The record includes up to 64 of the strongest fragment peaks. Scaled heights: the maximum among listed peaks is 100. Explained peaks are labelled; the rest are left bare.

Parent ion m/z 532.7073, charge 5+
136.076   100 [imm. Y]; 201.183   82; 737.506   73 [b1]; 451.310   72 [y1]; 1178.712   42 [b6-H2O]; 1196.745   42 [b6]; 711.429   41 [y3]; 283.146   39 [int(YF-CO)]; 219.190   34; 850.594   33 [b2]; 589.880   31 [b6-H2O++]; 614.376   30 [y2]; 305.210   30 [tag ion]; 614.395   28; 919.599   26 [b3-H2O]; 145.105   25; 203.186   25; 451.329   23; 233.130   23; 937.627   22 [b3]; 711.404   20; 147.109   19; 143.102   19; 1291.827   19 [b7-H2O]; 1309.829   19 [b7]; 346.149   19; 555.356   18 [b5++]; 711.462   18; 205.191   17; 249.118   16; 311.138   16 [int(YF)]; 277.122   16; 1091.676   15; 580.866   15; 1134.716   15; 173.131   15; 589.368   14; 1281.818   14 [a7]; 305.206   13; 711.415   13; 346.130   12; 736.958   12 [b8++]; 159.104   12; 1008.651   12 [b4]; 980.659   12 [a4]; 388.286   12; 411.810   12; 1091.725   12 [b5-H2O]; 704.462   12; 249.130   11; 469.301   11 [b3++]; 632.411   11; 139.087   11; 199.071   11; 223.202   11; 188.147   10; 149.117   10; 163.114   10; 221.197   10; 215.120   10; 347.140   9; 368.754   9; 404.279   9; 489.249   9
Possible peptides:
  [iTRAQ8plex]-K[iTRAQ8plex]ISATSIYFESLPYK[iTRAQ8plex] (firm, 99%)
Formula: C104[13C]21H199N26[15N]3O33
Bonds covered: 11 of 14
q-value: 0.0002
Precursor neutral mass: 2658.500 Da
Stretches of unproven order: F9-L12

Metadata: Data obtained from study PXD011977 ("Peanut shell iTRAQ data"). Material from Arachis hypogaea was analysed. Conditions of this sample: run type: fraction series; material: shell; extract: high-pH reversed-phase peptide fraction; itraq channels: mixed treatment conditions. Protein cleavage by trypsin. Instrument: TripleTOF 5600.